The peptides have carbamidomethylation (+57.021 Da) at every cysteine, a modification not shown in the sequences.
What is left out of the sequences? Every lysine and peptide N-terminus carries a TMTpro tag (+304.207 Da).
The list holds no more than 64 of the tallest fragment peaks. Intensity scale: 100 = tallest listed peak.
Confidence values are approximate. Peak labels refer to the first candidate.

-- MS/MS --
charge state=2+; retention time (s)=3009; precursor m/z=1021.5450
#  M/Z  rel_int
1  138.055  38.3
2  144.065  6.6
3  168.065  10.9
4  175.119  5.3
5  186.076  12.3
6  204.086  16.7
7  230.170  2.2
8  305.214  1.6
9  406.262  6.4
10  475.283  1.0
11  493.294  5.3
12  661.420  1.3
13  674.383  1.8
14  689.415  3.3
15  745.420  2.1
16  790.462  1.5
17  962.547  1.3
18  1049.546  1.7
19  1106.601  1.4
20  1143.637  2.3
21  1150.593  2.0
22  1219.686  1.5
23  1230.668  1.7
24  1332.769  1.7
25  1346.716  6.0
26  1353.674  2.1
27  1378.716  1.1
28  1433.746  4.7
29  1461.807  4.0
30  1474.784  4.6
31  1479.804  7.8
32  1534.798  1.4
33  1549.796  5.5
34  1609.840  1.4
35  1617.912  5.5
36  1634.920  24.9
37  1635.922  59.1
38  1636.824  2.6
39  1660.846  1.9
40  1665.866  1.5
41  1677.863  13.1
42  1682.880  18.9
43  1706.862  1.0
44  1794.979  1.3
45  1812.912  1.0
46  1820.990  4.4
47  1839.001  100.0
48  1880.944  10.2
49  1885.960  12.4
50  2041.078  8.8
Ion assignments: 138.055: ox HexNAc fragment | 144.065: ox HexNAc fragment | 168.065: ox HexNAc-2H2O | 175.119: y1 | 186.076: ox HexNAc-H2O | 204.086: ox HexNAc | 305.214: cleaved tag | 406.262: b1 | 475.283: b2-18 | 493.294: b2 | 661.420: a4 | 674.383: y6 | 689.415: b4 | 745.420: y7 | 790.462: b5 | 962.547: b7 | 1106.601: b9 | 1143.637: y11 | 1219.686: b10 | 1230.668: y12 | 1332.769: b11 | 1461.807: b12 | 1635.922: Y0 | 1839.001: Y1
Proposed peptide: TSPVTTAGSLLER with O-linked sugar of composition HexNAc2 (+406.159 Da) (unlocalised) 90%
Observed mass: 2041.075 Da

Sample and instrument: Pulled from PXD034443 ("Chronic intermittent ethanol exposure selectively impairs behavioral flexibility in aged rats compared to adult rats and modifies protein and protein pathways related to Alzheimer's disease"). Taxonomy: Rattus norvegicus. The sample: material: hippocampus; time: young adult (8 weeks old at start); tmt mix: ethanol gavage and water gavage rats; fraction: 20. The protease here was trypsin. MS/MS acquired on Q Exactive HF.